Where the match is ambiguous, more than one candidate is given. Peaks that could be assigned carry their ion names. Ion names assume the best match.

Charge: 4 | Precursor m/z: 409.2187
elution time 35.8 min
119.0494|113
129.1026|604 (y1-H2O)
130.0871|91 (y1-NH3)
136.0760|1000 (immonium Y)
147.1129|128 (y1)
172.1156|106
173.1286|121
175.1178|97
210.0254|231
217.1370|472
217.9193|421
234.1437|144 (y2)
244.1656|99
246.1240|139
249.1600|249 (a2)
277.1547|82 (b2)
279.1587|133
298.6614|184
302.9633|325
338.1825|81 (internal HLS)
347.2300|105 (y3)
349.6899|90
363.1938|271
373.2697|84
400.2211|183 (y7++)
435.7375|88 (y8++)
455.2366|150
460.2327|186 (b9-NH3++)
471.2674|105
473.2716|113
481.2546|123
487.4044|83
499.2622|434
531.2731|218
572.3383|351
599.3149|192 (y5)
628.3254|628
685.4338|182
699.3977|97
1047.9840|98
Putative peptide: YIKTSGNATVDHLSK (confidence 75%); else YVKTTGNATVDHLSK (confidence 25%)
Different peptides fit this precursor.

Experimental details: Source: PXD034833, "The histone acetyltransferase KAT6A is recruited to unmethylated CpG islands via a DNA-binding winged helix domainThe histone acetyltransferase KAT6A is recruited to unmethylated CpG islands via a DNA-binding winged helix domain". The sample was sourced from Homo sapiens. Recorded for this sample: strain: HEK293; material: cells; extract: FLAG immunoprecipitation. Digest: trypsin. Instrument: Q Exactive HF; fragmentation: HCD.